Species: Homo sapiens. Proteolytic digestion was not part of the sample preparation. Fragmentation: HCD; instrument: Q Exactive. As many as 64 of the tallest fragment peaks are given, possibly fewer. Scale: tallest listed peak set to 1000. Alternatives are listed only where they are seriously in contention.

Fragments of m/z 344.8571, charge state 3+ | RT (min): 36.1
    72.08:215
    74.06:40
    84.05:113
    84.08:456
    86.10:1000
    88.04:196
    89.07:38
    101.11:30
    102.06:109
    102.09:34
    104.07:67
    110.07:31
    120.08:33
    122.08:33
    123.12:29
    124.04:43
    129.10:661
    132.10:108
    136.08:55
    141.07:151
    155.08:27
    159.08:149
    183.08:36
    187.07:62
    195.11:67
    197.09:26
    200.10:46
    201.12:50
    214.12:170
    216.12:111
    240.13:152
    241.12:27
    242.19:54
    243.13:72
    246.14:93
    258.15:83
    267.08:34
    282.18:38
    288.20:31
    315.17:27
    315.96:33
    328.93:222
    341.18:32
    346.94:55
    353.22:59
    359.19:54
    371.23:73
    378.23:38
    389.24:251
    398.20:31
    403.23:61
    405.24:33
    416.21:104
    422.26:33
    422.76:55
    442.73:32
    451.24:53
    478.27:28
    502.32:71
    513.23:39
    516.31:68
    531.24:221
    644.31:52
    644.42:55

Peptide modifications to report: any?
None to report.

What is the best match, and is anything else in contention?
KETGDIKEL - high, 99%

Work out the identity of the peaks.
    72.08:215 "?"
    74.06:40 "immonium T"
    84.05:113 "immonium E-18"
    84.08:456 "immonium K-17"
    86.10:1000 "immonium L/I"
    88.04:196 "immonium D"
    89.07:38 "?"
    101.11:30 "a1"
    102.06:109 "immonium E"
    102.09:34 "?"
    104.07:67 "?"
    110.07:31 "?"
    120.08:33 "?"
    122.08:33 "?"
    123.12:29 "?"
    124.04:43 "?"
    129.10:661 "?"
    132.10:108 "y1"
    136.08:55 "?"
    141.07:151 "?"
    155.08:27 "?"
    159.08:149 "?"
    183.08:36 "?"
    187.07:62 "?"
    195.11:67 "?"
    197.09:26 "?"
    200.10:46 "?"
    201.12:50 "?"
    214.12:170 "?"
    216.12:111 "?"
    240.13:152 "b2-18"
    241.12:27 "b2-17"
    242.19:54 "?"
    243.13:72 "y2-18"
    246.14:93 "?"
    258.15:83 "b2"
    267.08:34 "?"
    282.18:38 "?"
    288.20:31 "?"
    315.17:27 "?"
    315.96:33 "?"
    328.93:222 "?"
    341.18:32 "b3-18"
    346.94:55 "?"
    353.22:59 "?"
    359.19:54 "b3"
    371.23:73 "y3-18"
    378.23:38 "?"
    389.24:251 "y3"
    398.20:31 "b4-18"
    403.23:61 "?"
    405.24:33 "?"
    416.21:104 "b4"
    422.26:33 "?"
    422.76:55 "?"
    442.73:32 "?"
    451.24:53 "b8(2+)"
    478.27:28 "?"
    502.32:71 "y4"
    513.23:39 "b5-18"
    516.31:68 "?"
    531.24:221 "b5"
    644.31:52 "?"
    644.42:55 "?"

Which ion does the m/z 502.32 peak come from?
The ion y4 gives the peak at m/z 502.32; it corresponds to the last 4 residues (IKEL), charge 1+.

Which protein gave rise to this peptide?
Squalene monooxygenase (SQLE, Q14534), residues 268 to 276.

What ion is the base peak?
What appears at m/z 86.10 is immonium L/I, namely the immonium ion of leucine or isoleucine.

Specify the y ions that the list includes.
y1, y3 and y4.